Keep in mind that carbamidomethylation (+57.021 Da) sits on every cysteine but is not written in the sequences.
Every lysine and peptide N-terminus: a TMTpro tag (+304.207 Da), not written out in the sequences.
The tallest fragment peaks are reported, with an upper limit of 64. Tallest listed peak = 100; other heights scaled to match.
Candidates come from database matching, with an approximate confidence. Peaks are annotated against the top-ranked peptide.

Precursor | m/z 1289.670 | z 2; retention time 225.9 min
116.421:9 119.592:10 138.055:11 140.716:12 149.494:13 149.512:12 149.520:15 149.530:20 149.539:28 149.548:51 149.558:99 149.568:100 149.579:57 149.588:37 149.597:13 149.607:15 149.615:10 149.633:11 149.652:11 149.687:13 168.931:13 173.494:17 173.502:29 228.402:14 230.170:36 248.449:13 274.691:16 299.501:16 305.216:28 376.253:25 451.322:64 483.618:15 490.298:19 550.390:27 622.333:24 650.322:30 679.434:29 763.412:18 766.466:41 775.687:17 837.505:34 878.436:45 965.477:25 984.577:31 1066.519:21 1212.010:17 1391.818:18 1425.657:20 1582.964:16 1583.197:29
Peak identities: {"451.32": "y1+", "550.39": "y2+", "679.43": "y3+", "766.47": "y4+", "837.51": "y5+", "984.58": "y6+", "376.25": "b1+", "490.30": "b2+", "650.32": "b3+", "763.41": "b4+", "878.44": "b5+", "965.48": "b6+", "1066.52": "b7+", "622.33": "a3+", "305.22": "tag ion"}
Plausible peptides:
- ANCIDSTASAEAVFASEVK, firm
PTMs: only the fixed ones | Share of listed intensity explained: 36% | Backbone bonds with an ion: 13 of 18 | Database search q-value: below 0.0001 | Source protein: rRNA 2'-O-methyltransferase fibrillarin (Fbl, P35550) | Neutral mass: 2577.325 Da

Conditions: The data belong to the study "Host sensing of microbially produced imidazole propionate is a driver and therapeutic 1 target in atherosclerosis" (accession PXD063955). This one is from Mus musculus. Enzyme used for proteolysis: trypsin. Tandem mass spectra were obtained on Orbitrap Fusion by means of HCD fragmentation.